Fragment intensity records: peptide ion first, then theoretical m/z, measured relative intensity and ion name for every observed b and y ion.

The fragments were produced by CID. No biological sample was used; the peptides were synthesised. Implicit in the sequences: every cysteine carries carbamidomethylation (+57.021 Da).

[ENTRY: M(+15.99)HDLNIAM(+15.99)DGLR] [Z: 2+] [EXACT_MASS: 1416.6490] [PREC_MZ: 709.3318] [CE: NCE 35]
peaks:
285.102 | 0.36 b2
288.203 | 0.01 y2
345.224 | 0.50 y3
370.673 | 0.01 b6 2+
396.208 | 0.01 y7 2+
400.129 | 0.33 b3
406.192 | 0.01 b7 2+
453.229 | 0.01 y8 2+
460.251 | 0.13 y4
479.710 | 0.01 b8 2+
513.213 | 0.27 b4
537.223 | 0.01 b9 2+
565.734 | 0.01 b10 2+
567.285 | 0.01 y10 2+
607.287 | 0.21 y5
627.255 | 0.35 b5
635.814 | 0.26 y11 2+
678.324 | 0.93 y6
740.340 | 0.45 b6
791.408 | 0.37 y7
811.377 | 0.14 b7
905.451 | 0.74 y8
958.412 | 0.07 b8
1018.535 | 0.58 y9
1073.439 | 0.33 b9
1130.460 | 0.01 b10
1133.562 | 1.00 y10
1243.545 | 0.06 b11
1270.621 | 0.04 y11

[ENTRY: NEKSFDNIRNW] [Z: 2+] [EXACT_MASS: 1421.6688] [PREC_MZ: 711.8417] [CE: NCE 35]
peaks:
205.097 | 0.01 y1
244.093 | 0.06 b2
319.140 | 0.04 y2
361.161 | 0.01 b6 2+
372.188 | 0.06 b3
409.201 | 0.01 y6 2+
418.183 | 0.01 b7 2+
459.220 | 0.12 b4
474.725 | 0.02 b8 2+
475.241 | 0.25 y3
526.251 | 0.01 y8 2+
552.775 | 0.08 b9 2+
588.325 | 0.18 y4
590.299 | 0.87 y9 2+
606.288 | 0.07 b5
609.797 | 0.17 b10 2+
654.820 | 0.14 y10 2+
702.368 | 0.72 y5
721.315 | 0.23 b6
817.395 | 0.28 y6
835.358 | 0.04 b7
948.442 | 0.06 b8
964.464 | 0.49 y7
1051.496 | 1.00 y8
1104.543 | 0.06 b9
1179.591 | 0.11 y9
1218.586 | 0.01 b10
1308.633 | 0.01 y10

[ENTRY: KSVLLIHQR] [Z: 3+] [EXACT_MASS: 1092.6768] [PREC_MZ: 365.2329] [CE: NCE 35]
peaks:
152.092 | 0.01 y2 2+
158.105 | 0.01 b3 2+
175.119 | 0.02 y1
214.647 | 0.01 b4 2+
216.134 | 0.01 b2
220.622 | 0.16 y3 2+
271.189 | 0.01 b5 2+
277.164 | 0.05 y4 2+
303.178 | 0.12 y2
315.203 | 0.01 b3
327.731 | 0.01 b6 2+
333.706 | 0.05 y5 2+
390.248 | 0.09 y6 2+
396.261 | 0.03 b7 2+
428.287 | 0.02 b4
440.236 | 0.39 y3
460.290 | 0.01 b8 2+
483.298 | 1.00 y8 2+
541.371 | 0.08 b5
553.320 | 0.09 y4
654.455 | 0.03 b6
666.405 | 0.05 y5
779.489 | 0.02 y6
791.514 | 0.01 b7
878.557 | 0.01 y7

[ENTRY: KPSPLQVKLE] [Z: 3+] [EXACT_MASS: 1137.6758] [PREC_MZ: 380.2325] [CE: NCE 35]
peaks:
148.060 | 0.02 y1
157.097 | 0.01 b3 2+
195.123 | 0.01 y3 2+
205.624 | 0.01 b4 2+
226.155 | 0.12 b2
244.658 | 0.09 y4 2+
261.145 | 0.02 y2
262.166 | 0.22 b5 2+
308.687 | 0.27 y5 2+
313.187 | 0.02 b3
326.195 | 1.00 b6 2+
365.229 | 0.02 y6 2+
389.239 | 0.12 y3
410.240 | 0.32 b4
413.755 | 0.01 y7 2+
439.777 | 0.01 b8 2+
457.271 | 0.05 y8 2+
488.308 | 0.96 y4
496.319 | 0.06 b9 2+
523.324 | 0.33 b5
616.366 | 0.35 y5
651.382 | 0.05 b6
729.451 | 0.01 y6
750.451 | 0.01 b7
878.546 | 0.01 b8

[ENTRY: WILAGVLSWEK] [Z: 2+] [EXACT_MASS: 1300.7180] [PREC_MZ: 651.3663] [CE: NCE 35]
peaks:
276.155 | 0.02 y2
300.171 | 0.27 b2
381.213 | 0.02 y6 2+
409.724 | 0.01 y7 2+
413.255 | 0.12 b3
445.243 | 0.01 y8 2+
462.235 | 0.08 y3
484.292 | 0.14 b4
501.785 | 0.02 y9 2+
541.313 | 0.03 b5
549.267 | 0.26 y4
558.327 | 0.01 y10 2+
640.382 | 0.12 b6
662.351 | 0.15 y5
753.466 | 0.15 b7
761.419 | 0.06 y6
818.441 | 0.42 y7
840.498 | 0.06 b8
889.478 | 0.35 y8
1002.562 | 1.00 y9
1026.577 | 0.03 b9
1115.646 | 0.02 y10
1155.620 | 0.06 b10

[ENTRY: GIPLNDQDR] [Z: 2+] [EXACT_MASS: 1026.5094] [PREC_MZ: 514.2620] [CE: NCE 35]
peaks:
171.113 | 0.01 b2
175.119 | 0.01 y1
268.166 | 0.01 b3
290.146 | 0.01 y2
381.250 | 0.01 b4
418.204 | 0.01 y3
429.209 | 1.00 y7 2+
495.293 | 0.01 b5
533.231 | 0.01 y4
610.320 | 0.01 b6
647.274 | 0.01 y5
738.378 | 0.01 b7
760.358 | 0.01 y6
853.405 | 0.01 b8
857.411 | 0.06 y7

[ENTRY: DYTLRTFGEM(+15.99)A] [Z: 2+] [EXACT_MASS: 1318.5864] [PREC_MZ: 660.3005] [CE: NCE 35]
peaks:
237.090 | 0.13 y2
279.098 | 0.07 b2
325.169 | 0.01 b5 2+
366.133 | 0.05 y3
375.693 | 0.01 b6 2+
380.145 | 0.10 b3
414.189 | 0.01 y7 2+
423.154 | 0.25 y4
449.227 | 0.01 b7 2+
470.731 | 0.01 y8 2+
477.738 | 0.01 b8 2+
493.229 | 0.03 b4
521.255 | 0.01 y9 2+
570.223 | 0.20 y5
602.787 | 0.07 y10 2+
615.777 | 1.00 b10 2+
649.330 | 0.24 b5
671.271 | 0.24 y6
750.378 | 0.22 b6
827.372 | 0.32 y7
897.446 | 0.73 b7
940.456 | 0.18 y8
954.468 | 0.17 b8
1041.503 | 0.20 y9
1083.510 | 0.45 b9
1204.567 | 0.01 y10
1230.546 | 0.01 b10

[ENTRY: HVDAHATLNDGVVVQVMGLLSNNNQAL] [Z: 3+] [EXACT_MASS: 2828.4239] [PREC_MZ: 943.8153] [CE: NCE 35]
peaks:
316.151 | 0.01 b6 2+
331.198 | 0.03 y3
352.162 | 0.02 b3
423.199 | 0.02 b4
423.217 | 0.02 b8 2+
445.241 | 0.01 y4
480.238 | 0.09 b9 2+
537.752 | 0.07 b10 2+
559.283 | 0.05 y5
560.258 | 0.02 b5
566.263 | 0.27 b11 2+
615.797 | 0.80 b12 2+
631.295 | 0.15 b6
665.331 | 0.78 b13 2+
673.326 | 0.10 y6
714.865 | 0.38 b14 2+
732.342 | 0.05 b7
760.358 | 0.37 y7
778.894 | 0.51 b15 2+
828.429 | 0.77 b16 2+
845.426 | 0.11 b8
873.442 | 0.35 y8
922.460 | 0.41 b18 2+
959.469 | 0.12 b9
979.002 | 0.76 b19 2+
986.527 | 0.09 y9
1035.544 | 1.00 b20 2+
1043.548 | 0.32 y10
1074.496 | 0.07 b10
1079.060 | 0.48 b21 2+
1131.518 | 0.06 b11
1136.081 | 0.19 b22 2+
1174.589 | 0.76 y11
1230.586 | 0.08 b12
1239.642 | 0.02 y24 2+
1250.124 | 0.12 b24 2+
1273.657 | 0.17 y12
1314.153 | 0.31 b25 2+
1329.655 | 0.05 b13
1346.690 | 0.01 y26 2+
1349.672 | 0.03 b26 2+
1401.715 | 0.33 y13
1428.723 | 0.05 b14
1500.784 | 0.21 y14
1556.782 | 0.01 b15
1599.852 | 0.17 y15
1655.850 | 0.02 b16
1698.921 | 0.01 y16
1755.942 | 0.01 y17
1870.969 | 0.01 y18

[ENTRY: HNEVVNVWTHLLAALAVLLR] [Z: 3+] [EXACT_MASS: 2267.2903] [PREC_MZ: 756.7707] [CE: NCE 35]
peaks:
252.109 | 0.07 b2
286.200 | 0.02 y5 2+
288.203 | 0.07 y2
290.148 | 0.03 b5 2+
347.169 | 0.01 b6 2+
378.261 | 0.02 y7 2+
381.152 | 0.13 b3
401.287 | 0.13 y3
470.321 | 0.08 y9 2+
480.220 | 0.12 b4
489.743 | 0.03 b8 2+
500.355 | 0.30 y4
540.267 | 0.07 b9 2+
571.393 | 0.40 y5
579.289 | 0.16 b5
595.393 | 0.14 y11 2+
608.797 | 0.44 b10 2+
645.916 | 0.07 y12 2+
665.339 | 1.00 b11 2+
684.477 | 0.41 y6
693.331 | 0.24 b6
721.881 | 0.64 b12 2+
788.490 | 0.04 y14 2+
792.918 | 0.53 b14 2+
826.551 | 0.70 y8
845.512 | 0.10 y15 2+
849.460 | 0.22 b15 2+
884.978 | 0.25 b16 2+
895.046 | 0.19 y16 2+
934.513 | 0.22 b17 2+
939.635 | 0.84 y9
944.580 | 0.19 y17 2+
978.479 | 0.11 b8
991.055 | 0.15 b18 2+
1009.102 | 0.54 y18 2+
1047.597 | 0.02 b19 2+
1052.719 | 0.39 y10
1066.123 | 0.68 y19 2+
1079.527 | 0.27 b9
1189.778 | 0.13 y11
1216.586 | 0.04 b10
1290.826 | 0.10 y12
1329.670 | 0.01 b11
1442.754 | 0.01 b12
1476.905 | 0.03 y13
1584.828 | 0.01 b14

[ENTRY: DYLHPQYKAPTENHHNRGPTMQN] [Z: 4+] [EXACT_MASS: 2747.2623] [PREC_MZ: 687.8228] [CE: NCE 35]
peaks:
261.119 | 0.03 y2
265.124 | 0.01 b4 2+
279.098 | 0.15 b2
349.175 | 0.01 b8 3+
352.166 | 0.01 y9 3+
372.854 | 0.02 b9 3+
392.160 | 0.05 y3
392.182 | 0.05 b3
397.853 | 0.01 y10 3+
402.195 | 0.01 y7 2+
435.867 | 0.01 y11 3+
438.887 | 0.02 b11 3+
459.211 | 0.02 b7 2+
459.217 | 0.02 y8 2+
481.902 | 0.01 b12 3+
493.208 | 0.03 y4
512.564 | 0.02 y13 3+
519.916 | 0.06 b13 3+
523.259 | 0.07 b8 2+
527.746 | 0.16 y9 2+
529.241 | 0.32 b4
544.915 | 0.18 y14 3+
558.777 | 0.35 b9 2+
565.602 | 0.08 b14 3+
568.594 | 0.12 y15 3+
590.260 | 0.16 y5
596.275 | 0.04 y10 2+
607.304 | 0.10 b10 2+
611.289 | 0.19 b15 3+
611.292 | 0.19 y16 3+
626.293 | 0.05 b5
647.282 | 0.20 y6
649.303 | 0.21 b16 3+
653.297 | 0.21 y11 2+
657.828 | 0.12 b11 2+
665.646 | 0.13 y17 3+
701.337 | 0.08 b17 3+
708.333 | 0.10 y18 3+
717.818 | 0.05 y12 2+
720.344 | 0.04 b18 3+
722.349 | 0.12 b12 2+
740.684 | 0.56 y19 3+
752.695 | 0.03 b19 3+
754.352 | 0.06 b6
768.342 | 0.09 y13 2+
779.370 | 0.05 b13 2+
786.370 | 0.97 y20 3+
786.377 | 0.97 b20 3+
803.383 | 0.06 y7
816.868 | 0.78 y14 2+
824.065 | 1.00 y21 3+
847.900 | 0.26 b14 2+
852.387 | 0.46 y15 2+
872.744 | 0.54 b22 3+
878.419 | 0.05 y22 3+
916.429 | 0.14 b15 2+
916.434 | 0.14 y16 2+
917.415 | 0.36 b7
917.426 | 0.36 y8
973.451 | 0.02 b16 2+
997.966 | 0.09 y17 2+
1045.510 | 0.16 b8
1051.501 | 0.01 b17 2+
1054.485 | 0.09 y9
1061.995 | 0.02 y18 2+
1110.522 | 0.20 y19 2+
1116.547 | 0.04 b9
1128.538 | 0.01 b19 2+
1179.051 | 0.01 y20 2+
1179.062 | 0.01 b20 2+
1191.544 | 0.01 y10
1213.600 | 0.01 b10
1235.593 | 0.01 y21 2+
1244.582 | 0.02 b21 2+
1305.587 | 0.01 y11
1308.612 | 0.01 b22 2+
1314.648 | 0.01 b11
1443.690 | 0.01 b12
1535.677 | 0.01 y13

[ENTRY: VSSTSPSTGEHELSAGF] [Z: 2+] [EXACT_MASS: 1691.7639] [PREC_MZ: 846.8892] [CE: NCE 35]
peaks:
274.140 | 0.01 b3
294.145 | 0.02 y3
375.187 | 0.01 b4
381.177 | 0.07 y4
445.206 | 0.01 y8 2+
462.219 | 0.04 b5
473.717 | 0.01 y9 2+
494.261 | 0.02 y5
524.241 | 0.01 y10 2+
559.272 | 0.01 b6
600.262 | 0.01 b12 2+
616.283 | 0.12 y12 2+
623.304 | 0.02 y6
646.304 | 0.02 b7
656.804 | 0.01 b13 2+
659.799 | 0.07 y13 2+
700.320 | 0.06 b14 2+
710.323 | 0.07 y14 2+
735.839 | 0.27 b15 2+
747.352 | 0.03 b8
753.839 | 0.29 y15 2+
760.362 | 0.07 y7
764.350 | 0.16 b16 2+
797.355 | 0.09 y16 2+
804.373 | 0.01 b9
889.405 | 0.03 y8
933.416 | 0.02 b10
946.427 | 0.13 y9
1047.474 | 0.10 y10
1070.475 | 0.02 b11
1134.506 | 0.05 y11
1199.517 | 0.04 b12
1231.559 | 1.00 y12
1312.602 | 0.31 b13
1318.591 | 0.18 y13
1399.634 | 0.11 b14
1419.639 | 0.03 y14
1470.671 | 0.03 b15
1506.671 | 0.02 y15
1527.692 | 0.01 b16
1593.703 | 0.01 y16

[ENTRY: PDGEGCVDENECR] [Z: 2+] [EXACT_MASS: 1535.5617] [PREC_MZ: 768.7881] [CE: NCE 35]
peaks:
270.108 | 0.08 b3
335.150 | 0.27 y2
399.151 | 0.20 b4
456.173 | 0.05 b5
464.192 | 0.10 y3
541.206 | 0.02 y8 2+
569.716 | 0.05 y9 2+
578.235 | 0.35 y4
616.203 | 0.11 b6
634.238 | 0.01 y10 2+
662.748 | 0.33 y11 2+
707.278 | 0.72 y5
715.272 | 0.19 b7
720.262 | 0.06 y12 2+
822.305 | 1.00 y6
830.299 | 0.48 b8
921.373 | 0.56 y7
959.341 | 0.09 b9
1073.384 | 0.04 b10
1081.404 | 0.25 y8
1138.425 | 0.86 y9
1202.427 | 0.14 b11
1267.468 | 0.06 y10
1324.489 | 0.26 y11
1362.457 | 0.01 b12
1439.516 | 0.09 y12

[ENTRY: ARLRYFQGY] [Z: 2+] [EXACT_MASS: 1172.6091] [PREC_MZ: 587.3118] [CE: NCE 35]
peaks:
182.081 | 0.36 y1
228.146 | 0.22 b2
239.103 | 0.59 y2
249.169 | 0.20 b4 2+
330.701 | 0.11 b5 2+
341.230 | 0.07 b3
367.161 | 0.15 y3
404.235 | 0.42 b6 2+
468.264 | 0.79 b7 2+
496.775 | 0.64 b8 2+
497.331 | 0.86 b4
514.230 | 0.11 y4
551.793 | 0.21 y8 2+
660.394 | 0.16 b5
677.293 | 0.10 y5
807.462 | 0.13 b6
833.394 | 0.23 y6
935.521 | 0.02 b7
946.478 | 1.00 y7
992.542 | 0.04 b8

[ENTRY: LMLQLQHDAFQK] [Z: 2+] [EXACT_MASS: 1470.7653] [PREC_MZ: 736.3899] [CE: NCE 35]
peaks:
245.132 | 0.06 b2
275.171 | 0.02 y2
358.216 | 0.04 b3
373.185 | 0.02 y6 2+
422.240 | 0.05 y3
432.742 | 0.02 b7 2+
437.214 | 0.02 y7 2+
486.274 | 0.05 b4
490.255 | 0.01 b8 2+
493.277 | 0.11 y4
557.786 | 0.05 y9 2+
599.308 | 0.09 b10 2+
599.359 | 0.09 b5
608.304 | 0.12 y5
614.328 | 0.25 y10 2+
663.337 | 0.08 b11 2+
679.848 | 0.17 y11 2+
727.417 | 1.00 b6
745.363 | 0.09 y6
864.476 | 0.05 b7
873.421 | 0.10 y7
979.503 | 0.15 b8
986.505 | 0.17 y8
1050.540 | 0.09 b9
1114.564 | 0.07 y9
1197.609 | 0.09 b10
1227.648 | 0.07 y10
1325.667 | 0.09 b11
1358.688 | 0.01 y11